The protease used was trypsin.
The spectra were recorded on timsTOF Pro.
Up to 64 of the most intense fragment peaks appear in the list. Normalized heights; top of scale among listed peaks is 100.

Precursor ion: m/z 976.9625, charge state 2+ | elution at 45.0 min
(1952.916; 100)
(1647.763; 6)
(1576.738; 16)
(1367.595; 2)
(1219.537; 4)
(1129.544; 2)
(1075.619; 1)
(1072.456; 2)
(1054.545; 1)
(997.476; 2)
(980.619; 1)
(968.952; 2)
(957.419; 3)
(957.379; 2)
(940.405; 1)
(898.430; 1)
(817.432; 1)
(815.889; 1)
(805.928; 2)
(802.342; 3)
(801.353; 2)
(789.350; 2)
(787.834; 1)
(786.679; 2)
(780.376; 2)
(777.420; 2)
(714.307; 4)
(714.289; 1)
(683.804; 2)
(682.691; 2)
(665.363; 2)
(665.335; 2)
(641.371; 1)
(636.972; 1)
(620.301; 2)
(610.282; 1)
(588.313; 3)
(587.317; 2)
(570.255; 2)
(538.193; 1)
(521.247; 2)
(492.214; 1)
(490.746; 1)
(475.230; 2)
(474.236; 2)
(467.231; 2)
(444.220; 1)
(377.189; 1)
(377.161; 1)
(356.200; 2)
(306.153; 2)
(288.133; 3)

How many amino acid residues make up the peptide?
The peptide has 18 residues.

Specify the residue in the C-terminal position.
Arginine, symbol R.

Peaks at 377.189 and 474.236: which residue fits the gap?
The gap is 97.047, which matches proline (P), residue mass 97.053.

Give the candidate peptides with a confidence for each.
ASFAPLFFDGVSHDESAR
Est. probability: 99%

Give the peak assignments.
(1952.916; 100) precursor
(1647.763; 6) y15
(1576.738; 16) y14
(1367.595; 2) ?
(1219.537; 4) y11
(1129.544; 2) ?
(1075.619; 1) ?
(1072.456; 2) y10
(1054.545; 1) ?
(997.476; 2) ?
(980.619; 1) ?
(968.952; 2) ?
(957.419; 3) y9
(957.379; 2) ?
(940.405; 1) y9-17
(898.430; 1) ?
(817.432; 1) ?
(815.889; 1) y15-17^2
(805.928; 2) ?
(802.342; 3) ?
(801.353; 2) y7
(789.350; 2) ?
(787.834; 1) ?
(786.679; 2) ?
(780.376; 2) ?
(777.420; 2) ?
(714.307; 4) y6
(714.289; 1) ?
(683.804; 2) y12^2
(682.691; 2) ?
(665.363; 2) ?
(665.335; 2) ?
(641.371; 1) ?
(636.972; 1) ?
(620.301; 2) ?
(610.282; 1) y11^2
(588.313; 3) ?
(587.317; 2) b6
(570.255; 2) ?
(538.193; 1) ?
(521.247; 2) ?
(492.214; 1) ?
(490.746; 1) ?
(475.230; 2) ?
(474.236; 2) b5
(467.231; 2) ?
(444.220; 1) y4-18
(377.189; 1) b4
(377.161; 1) ?
(356.200; 2) ?
(306.153; 2) ?
(288.133; 3) b3-18